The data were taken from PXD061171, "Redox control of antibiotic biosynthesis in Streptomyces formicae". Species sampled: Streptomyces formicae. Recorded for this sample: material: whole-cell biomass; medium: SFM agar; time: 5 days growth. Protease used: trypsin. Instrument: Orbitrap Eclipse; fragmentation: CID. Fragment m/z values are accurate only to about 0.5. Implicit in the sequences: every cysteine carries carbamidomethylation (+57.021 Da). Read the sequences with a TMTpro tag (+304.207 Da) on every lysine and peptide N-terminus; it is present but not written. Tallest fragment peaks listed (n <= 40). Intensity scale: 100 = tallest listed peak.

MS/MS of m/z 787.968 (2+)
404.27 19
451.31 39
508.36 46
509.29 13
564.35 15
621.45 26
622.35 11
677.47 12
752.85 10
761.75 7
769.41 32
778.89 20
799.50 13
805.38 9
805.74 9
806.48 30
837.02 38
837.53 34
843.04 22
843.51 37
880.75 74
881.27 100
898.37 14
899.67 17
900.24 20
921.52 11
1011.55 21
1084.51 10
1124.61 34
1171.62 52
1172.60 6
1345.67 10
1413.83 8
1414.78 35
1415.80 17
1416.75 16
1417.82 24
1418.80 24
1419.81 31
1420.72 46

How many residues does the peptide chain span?
The peptide has 8 residues.

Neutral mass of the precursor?
1573.921 Da, calculated as (m/z − 1.00728) × 2.

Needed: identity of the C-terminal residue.
Lysine (K)

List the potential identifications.
VSYDELLK (prob. 0.99)

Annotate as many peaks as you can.
404.27 b1
451.31 y1
564.35 y2
677.47 y3
769.41 b4
778.89 p-H2O²⁺
806.48 y4
898.37 b5
921.52 y5
1011.55 b6
1084.51 y6
1124.61 b7
1171.62 y7
1172.60 y7 isotope

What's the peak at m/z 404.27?
m/z 404.27 is labelled b1, which refers to the first residue (V), charge 1+.

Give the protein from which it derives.
Secreted protein (KY5_3790c, A0A291QB71), residues 118 to 125.